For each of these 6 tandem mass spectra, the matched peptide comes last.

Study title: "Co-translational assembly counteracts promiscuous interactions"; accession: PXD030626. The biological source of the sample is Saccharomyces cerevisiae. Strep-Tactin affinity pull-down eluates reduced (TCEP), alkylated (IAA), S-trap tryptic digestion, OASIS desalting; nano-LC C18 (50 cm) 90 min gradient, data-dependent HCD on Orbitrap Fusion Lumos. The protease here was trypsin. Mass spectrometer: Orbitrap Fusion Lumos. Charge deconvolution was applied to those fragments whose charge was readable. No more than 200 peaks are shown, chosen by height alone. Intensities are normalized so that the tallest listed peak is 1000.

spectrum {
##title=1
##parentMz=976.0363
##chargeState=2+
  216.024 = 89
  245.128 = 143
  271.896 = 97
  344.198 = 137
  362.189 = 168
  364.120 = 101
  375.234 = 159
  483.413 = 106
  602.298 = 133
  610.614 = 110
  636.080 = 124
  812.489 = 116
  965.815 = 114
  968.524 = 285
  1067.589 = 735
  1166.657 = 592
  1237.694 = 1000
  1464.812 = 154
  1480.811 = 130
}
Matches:
1) IATNSNLAVVFFAIDSLR: 90%
Mods: none
Labelled peaks: y(3) = 375.234, y(8) = 968.524, y(9) = 1067.589, y(10) = 1166.657, y(11) = 1237.694, y(13) = 1464.812

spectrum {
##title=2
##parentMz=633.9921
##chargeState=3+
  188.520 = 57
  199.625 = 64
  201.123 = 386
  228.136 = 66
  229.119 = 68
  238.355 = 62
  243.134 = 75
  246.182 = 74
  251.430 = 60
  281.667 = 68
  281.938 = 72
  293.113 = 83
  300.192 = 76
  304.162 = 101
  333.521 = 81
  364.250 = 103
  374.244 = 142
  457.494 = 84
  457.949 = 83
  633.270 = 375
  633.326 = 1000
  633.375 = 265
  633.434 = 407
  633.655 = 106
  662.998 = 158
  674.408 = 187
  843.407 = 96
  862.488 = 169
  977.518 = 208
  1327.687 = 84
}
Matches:
1) SLVMYESLDSTTDVIVK: 90%
Mods: none
Labelled peaks: y(2) = 246.182, y(6) = 674.408, y(8) = 862.488, y(9) = 977.518, b(2) = 201.123, b(3) = 300.192, int. LD = 229.119, int. YE = 293.113

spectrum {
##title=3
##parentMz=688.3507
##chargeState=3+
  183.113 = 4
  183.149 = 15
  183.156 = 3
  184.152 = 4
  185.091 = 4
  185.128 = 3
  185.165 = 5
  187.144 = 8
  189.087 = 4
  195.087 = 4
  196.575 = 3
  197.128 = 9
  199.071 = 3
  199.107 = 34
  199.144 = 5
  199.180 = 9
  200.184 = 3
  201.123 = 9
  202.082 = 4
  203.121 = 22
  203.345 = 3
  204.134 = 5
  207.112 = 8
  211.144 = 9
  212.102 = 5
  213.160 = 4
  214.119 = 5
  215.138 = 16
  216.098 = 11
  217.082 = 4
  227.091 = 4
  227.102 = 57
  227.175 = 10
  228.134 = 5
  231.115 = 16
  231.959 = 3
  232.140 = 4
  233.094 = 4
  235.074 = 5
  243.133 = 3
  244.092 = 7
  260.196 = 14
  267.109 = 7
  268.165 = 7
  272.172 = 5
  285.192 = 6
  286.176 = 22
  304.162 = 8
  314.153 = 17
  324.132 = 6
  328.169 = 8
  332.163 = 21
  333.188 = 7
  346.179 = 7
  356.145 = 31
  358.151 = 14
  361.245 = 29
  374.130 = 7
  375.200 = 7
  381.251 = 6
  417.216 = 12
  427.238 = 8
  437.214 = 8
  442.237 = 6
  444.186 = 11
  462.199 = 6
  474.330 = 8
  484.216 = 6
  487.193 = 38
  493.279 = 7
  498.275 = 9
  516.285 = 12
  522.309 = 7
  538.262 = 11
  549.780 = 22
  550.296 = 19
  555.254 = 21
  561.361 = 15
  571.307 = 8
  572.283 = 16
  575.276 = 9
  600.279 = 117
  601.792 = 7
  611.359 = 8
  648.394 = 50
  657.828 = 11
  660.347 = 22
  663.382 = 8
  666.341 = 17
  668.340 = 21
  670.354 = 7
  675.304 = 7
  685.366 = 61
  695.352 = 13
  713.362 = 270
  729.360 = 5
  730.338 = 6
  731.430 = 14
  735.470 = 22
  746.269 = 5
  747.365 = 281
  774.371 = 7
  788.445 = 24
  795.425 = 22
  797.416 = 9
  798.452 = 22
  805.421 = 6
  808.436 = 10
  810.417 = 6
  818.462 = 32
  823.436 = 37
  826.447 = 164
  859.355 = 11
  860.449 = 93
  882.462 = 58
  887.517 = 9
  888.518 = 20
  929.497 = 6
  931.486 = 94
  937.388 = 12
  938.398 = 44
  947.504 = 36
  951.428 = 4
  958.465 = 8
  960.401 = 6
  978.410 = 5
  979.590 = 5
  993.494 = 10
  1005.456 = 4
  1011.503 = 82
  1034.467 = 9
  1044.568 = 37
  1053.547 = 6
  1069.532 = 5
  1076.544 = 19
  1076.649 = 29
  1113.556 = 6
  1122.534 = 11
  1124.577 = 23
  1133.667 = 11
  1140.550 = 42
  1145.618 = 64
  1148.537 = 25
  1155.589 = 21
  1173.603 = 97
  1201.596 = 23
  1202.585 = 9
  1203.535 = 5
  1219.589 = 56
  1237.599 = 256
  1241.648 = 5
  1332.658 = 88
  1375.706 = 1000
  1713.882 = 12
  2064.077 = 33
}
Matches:
1) YGHELIIPEESM[Oxidation]SSITLK: 99%
Mods: oxidation on M12
Labelled peaks: y(2) = 260.196, y(3) = 361.245, y(4) = 474.330, y(5) = 561.361, y(6) = 648.394, y(7) = 795.425, y(8) = 882.462, y(9) = 1011.503, y(10) = 1140.550, y(11) = 1237.599, b(3) = 358.151, b(4) = 487.193, b(5) = 600.279, b(6) = 713.362, b(7) = 826.447, y(7)-CH4SO = 731.430, y(8)-CH4SO = 818.462, y(9)-CH4SO = 947.504, y(9)-H2O = 993.494, y(10)-CH4SO = 1076.544, y(10)-H2O = 1122.534, y(11)-CH4SO = 1173.603, y(11)-H2O = 1219.589, b(6)-H2O = 695.352, b(7)-H2O = 808.436, a(5) = 572.283, a(6) = 685.366, a(7) = 798.452, int. GHE = 324.132, int. PEE = 356.145, int. GHEL = 437.214, int. HELI = 493.279

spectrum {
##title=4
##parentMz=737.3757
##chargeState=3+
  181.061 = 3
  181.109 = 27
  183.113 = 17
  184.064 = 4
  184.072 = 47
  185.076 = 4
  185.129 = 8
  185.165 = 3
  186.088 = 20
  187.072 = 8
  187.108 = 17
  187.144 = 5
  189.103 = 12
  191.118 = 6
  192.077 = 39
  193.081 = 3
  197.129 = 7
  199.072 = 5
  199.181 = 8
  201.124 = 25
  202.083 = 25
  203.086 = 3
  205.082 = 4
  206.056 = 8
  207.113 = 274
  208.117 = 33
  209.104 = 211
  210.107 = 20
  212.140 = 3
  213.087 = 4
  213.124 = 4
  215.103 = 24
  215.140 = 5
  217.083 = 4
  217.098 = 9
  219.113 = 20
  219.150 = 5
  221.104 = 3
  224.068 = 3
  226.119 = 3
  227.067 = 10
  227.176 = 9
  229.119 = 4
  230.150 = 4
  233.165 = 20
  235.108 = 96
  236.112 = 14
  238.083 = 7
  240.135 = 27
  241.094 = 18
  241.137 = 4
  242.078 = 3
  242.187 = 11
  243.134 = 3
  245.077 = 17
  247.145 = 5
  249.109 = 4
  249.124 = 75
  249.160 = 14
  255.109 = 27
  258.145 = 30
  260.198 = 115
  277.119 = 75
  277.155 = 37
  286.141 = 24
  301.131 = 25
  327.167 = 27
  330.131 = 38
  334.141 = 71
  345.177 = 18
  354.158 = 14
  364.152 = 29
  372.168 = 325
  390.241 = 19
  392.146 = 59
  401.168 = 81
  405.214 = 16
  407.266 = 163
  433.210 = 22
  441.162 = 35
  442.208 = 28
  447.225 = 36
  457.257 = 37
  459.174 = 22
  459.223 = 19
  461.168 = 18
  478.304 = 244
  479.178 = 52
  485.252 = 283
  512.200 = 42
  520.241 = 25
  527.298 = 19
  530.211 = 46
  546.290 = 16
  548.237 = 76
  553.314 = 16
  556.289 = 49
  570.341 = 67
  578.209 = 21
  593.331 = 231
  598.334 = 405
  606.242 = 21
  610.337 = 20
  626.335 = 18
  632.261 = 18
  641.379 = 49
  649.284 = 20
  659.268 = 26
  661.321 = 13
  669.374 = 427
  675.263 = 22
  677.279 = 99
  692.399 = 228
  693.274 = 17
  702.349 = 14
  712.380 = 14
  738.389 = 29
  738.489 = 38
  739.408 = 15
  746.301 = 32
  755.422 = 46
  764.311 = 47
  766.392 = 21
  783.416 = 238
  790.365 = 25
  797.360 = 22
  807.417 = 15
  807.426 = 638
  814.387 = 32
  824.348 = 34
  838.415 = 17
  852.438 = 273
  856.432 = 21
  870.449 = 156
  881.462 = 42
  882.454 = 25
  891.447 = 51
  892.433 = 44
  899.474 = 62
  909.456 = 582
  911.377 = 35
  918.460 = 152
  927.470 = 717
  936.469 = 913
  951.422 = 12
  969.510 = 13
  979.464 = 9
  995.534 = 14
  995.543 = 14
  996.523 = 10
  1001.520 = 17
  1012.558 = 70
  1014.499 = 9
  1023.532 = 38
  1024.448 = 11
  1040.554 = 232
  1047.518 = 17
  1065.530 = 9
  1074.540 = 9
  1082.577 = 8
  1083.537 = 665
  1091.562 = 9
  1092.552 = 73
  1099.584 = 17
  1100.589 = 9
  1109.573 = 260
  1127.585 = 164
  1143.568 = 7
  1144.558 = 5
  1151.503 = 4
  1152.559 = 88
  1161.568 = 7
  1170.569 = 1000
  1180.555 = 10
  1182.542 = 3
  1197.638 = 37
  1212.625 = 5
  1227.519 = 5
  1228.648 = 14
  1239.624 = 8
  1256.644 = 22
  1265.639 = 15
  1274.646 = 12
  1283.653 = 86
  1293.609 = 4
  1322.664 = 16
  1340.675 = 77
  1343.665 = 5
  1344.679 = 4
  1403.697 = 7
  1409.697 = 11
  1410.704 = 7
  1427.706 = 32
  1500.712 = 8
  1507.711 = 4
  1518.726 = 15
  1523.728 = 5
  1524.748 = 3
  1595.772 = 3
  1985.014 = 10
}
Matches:
1) AHYLLANSGLSFEDVDAFIK: 99%
Mods: none
Labelled peaks: y(2) = 260.198, y(3) = 407.266, y(4) = 478.304, y(5) = 593.331, y(6) = 692.399, y(7) = 807.426, y(8) = 936.469, y(9) = 1083.537, y(10) = 1170.569, y(11) = 1283.653, y(12) = 1340.675, y(13) = 1427.706, y(18)++ = 1001.520, b(2) = 209.104, b(3) = 372.168, b(4) = 485.252, b(5) = 598.334, b(6) = 669.374, b(7) = 783.416, b(8) = 870.449, b(9) = 927.470, b(10) = 1040.554, b(11) = 1127.585, b(12) = 1274.646, b(13) = 1403.697, b(13)++ = 702.349, b(14) = 1518.726, y(2)-H2O = 242.187, y(3)-NH3 = 390.241, y(8)-H2O = 918.460, y(9)-H2O = 1065.530, y(10)-H2O = 1152.559, y(11)-H2O = 1265.639, y(12)-H2O = 1322.664, y(13)-H2O = 1409.697, y(14)-H2O = 1523.728, y(15)-NH3 = 1595.772, b(3)-H2O = 354.158, b(7)-NH3 = 766.392, b(8)-H2O = 852.438, b(9)-H2O = 909.456, b(10)-NH3 = 1023.532, b(11)-H2O = 1109.573, b(12)-H2O = 1256.644, b(14)-H2O = 1500.712, a(2) = 181.109, a(4) = 457.257, a(5) = 570.341, a(6) = 641.379, a(7) = 755.422, a(9) = 899.474, a(10) = 1012.558, int. LS-H2O = 183.113, int. NS-H2O = 184.072, int. LA = 185.129, int. AN = 186.088, int. DA = 187.072, int. DV-CO = 187.108, int. AF-CO = 191.118, int. LL-CO = 199.181, int. LS = 201.124, int. NS = 202.083, int. SF-CO = 207.113, int. DV = 215.103, int. ED-CO = 217.083, int. SF-H2O = 217.098, int. AF = 219.113, int. ED-H2O = 227.067, int. LL = 227.176, int. SF = 235.108, int. SGL-H2O = 240.135, int. ED = 245.077, int. FE-CO = 249.124, int. YL-CO = 249.160, int. SGL = 258.145, int. FE = 277.119, int. YL = 277.155, int. VDA = 286.141, int. HY = 301.131, int. DVD = 330.131, int. DAF = 334.141, int. SGLS = 345.177, int. SFE = 364.152, int. FED = 392.146, int. DVDA = 401.168, int. GLSF = 405.214, int. VDAF = 433.210, int. DAFI = 447.225, int. EDVD = 459.174, int. SFED = 479.178, int. HYLL = 527.298, int. NS-H2O isotope = 185.076, int. NS isotope = 203.086, int. SF-CO isotope = 208.117, b(2) isotope = 210.107, int. SF isotope = 236.112, int. SGL-H2O isotope = 241.137, y(13)-H2O isotope = 1410.704

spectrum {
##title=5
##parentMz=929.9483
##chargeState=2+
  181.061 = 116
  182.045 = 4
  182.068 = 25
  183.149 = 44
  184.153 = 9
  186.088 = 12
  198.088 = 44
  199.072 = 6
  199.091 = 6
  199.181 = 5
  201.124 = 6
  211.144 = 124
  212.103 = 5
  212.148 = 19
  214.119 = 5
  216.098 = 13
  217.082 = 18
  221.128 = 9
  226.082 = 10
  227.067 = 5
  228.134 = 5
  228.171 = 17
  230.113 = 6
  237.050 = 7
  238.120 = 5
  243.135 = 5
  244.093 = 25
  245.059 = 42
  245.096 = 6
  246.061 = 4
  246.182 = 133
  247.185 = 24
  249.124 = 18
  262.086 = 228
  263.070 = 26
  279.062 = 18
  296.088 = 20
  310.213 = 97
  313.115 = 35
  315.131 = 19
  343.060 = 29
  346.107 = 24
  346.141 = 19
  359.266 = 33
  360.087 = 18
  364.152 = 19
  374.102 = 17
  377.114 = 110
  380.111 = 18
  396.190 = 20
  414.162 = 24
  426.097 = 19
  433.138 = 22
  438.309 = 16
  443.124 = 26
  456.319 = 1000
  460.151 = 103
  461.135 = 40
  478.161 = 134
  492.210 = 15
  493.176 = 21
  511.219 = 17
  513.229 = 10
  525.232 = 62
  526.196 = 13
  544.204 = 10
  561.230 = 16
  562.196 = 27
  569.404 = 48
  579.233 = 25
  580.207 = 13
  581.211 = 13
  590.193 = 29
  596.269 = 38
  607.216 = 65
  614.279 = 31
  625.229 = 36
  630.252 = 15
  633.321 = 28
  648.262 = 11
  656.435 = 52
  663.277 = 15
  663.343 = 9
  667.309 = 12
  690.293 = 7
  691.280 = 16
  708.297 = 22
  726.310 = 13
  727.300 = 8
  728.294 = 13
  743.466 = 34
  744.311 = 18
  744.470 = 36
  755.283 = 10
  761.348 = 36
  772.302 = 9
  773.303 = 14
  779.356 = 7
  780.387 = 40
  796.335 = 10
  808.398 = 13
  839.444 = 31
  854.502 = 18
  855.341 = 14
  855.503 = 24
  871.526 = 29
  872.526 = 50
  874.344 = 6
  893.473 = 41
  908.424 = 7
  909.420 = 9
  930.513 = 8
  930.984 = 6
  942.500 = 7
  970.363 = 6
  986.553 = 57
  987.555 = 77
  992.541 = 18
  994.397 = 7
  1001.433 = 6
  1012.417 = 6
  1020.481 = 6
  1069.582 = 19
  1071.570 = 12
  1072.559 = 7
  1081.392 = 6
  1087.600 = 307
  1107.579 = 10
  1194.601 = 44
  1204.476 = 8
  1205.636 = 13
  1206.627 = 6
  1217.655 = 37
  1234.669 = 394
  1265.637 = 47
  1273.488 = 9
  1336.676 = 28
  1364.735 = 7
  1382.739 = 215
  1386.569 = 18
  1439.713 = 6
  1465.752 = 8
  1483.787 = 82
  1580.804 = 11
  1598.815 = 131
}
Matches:
1) NM[Oxidation]DTFFTDQSSIPLVK: 99%
Mods: oxidation on M2
Labelled peaks: y(2) = 246.182, y(3) = 359.266, y(4) = 456.319, y(5) = 569.404, y(6) = 656.435, y(7) = 743.466, y(8) = 871.526, y(9) = 986.553, y(10) = 1087.600, y(11) = 1234.669, b(2) = 262.086, b(3) = 377.114, b(4) = 478.161, b(5) = 625.229, b(6) = 772.302, y(2)-H2O = 228.171, y(4)-H2O = 438.309, y(8)-NH3 = 854.502, y(10)-H2O = 1069.582, y(13)-NH3 = 1465.752, b(2)-CH4SO = 198.088, b(2)-NH3 = 245.059, b(3)-CH4SO = 313.115, b(3)-NH3 = 360.087, b(4)-CH4SO = 414.162, b(4)-H2O = 460.151, b(4)-NH3 = 461.135, b(5)-CH4SO = 561.230, b(5)-H2O = 607.216, b(6)-CH4SO = 708.297, b(7)-H2O = 855.341, b(8)-H2O = 970.363, int. IP-CO = 183.149, int. DT-H2O = 199.072, int. SI = 201.124, int. IP = 211.144, int. QS = 216.098, int. DT = 217.082, int. TF-CO = 221.128, int. DQ = 244.093, int. TF = 249.124, int. M[Oxidation]D = 263.070, int. PLV = 310.213, int. DTF-H2O = 346.141, int. DTF = 364.152, int. TFF = 396.190, int. FTDQ = 492.210, int. DTFF = 511.219, int. IP-CO isotope = 184.153, b(2)-CH4SO isotope = 199.091, int. IP isotope = 212.148, int. DQ isotope = 245.096, b(2)-NH3 isotope = 246.061, y(2) isotope = 247.185

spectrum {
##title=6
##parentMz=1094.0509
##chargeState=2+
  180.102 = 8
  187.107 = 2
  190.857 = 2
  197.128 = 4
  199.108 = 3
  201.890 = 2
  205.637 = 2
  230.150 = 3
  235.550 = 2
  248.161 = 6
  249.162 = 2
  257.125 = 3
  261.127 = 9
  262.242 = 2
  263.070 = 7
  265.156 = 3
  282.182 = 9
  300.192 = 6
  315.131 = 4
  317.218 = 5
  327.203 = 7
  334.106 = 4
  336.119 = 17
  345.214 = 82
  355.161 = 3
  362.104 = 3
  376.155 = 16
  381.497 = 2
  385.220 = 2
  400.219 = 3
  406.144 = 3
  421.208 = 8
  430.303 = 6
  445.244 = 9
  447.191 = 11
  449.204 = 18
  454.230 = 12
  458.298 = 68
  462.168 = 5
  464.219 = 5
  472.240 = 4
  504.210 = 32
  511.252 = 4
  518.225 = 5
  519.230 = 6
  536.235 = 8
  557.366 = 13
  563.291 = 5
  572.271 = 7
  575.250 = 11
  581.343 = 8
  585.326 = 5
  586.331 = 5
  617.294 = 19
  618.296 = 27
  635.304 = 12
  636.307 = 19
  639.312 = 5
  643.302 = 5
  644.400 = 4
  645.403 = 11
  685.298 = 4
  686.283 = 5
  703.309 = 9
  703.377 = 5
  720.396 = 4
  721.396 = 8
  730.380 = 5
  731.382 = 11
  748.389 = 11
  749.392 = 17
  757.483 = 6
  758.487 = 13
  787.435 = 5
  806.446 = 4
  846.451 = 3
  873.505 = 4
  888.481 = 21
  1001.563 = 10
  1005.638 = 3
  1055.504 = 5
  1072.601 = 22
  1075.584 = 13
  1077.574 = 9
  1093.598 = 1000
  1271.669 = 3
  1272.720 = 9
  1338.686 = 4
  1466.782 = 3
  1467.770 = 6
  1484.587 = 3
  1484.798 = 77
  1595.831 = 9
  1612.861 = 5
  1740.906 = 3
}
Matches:
1) LM[Oxidation]DAQQPDSIAITNQDLAVK: 99%
Mods: oxidation on M2
Labelled peaks: y(3) = 317.218, y(4) = 430.303, y(7) = 787.435, y(8) = 888.481, y(9) = 1001.563, y(10) = 1072.601, y(12) = 1272.720, y(14) = 1484.798, y(15) = 1612.861, y(16) = 1740.906, b(2) = 261.127, b(3) = 376.155, b(4) = 447.191, b(5) = 575.250, b(6) = 703.309, y(3)-NH3 = 300.192, y(14)-H2O = 1466.782, y(14)-NH3 = 1467.770, y(15)-NH3 = 1595.831, b(2)-CH4SO = 197.128, b(5)-CH4SO = 511.252, b(6)-CH4SO = 639.312, b(6)-H2O = 685.298, b(6)-NH3 = 686.283, int. DAQ = 315.131, int. M[Oxidation]DA = 334.106, int. AITN = 400.219, int. M[Oxidation]DAQ = 462.168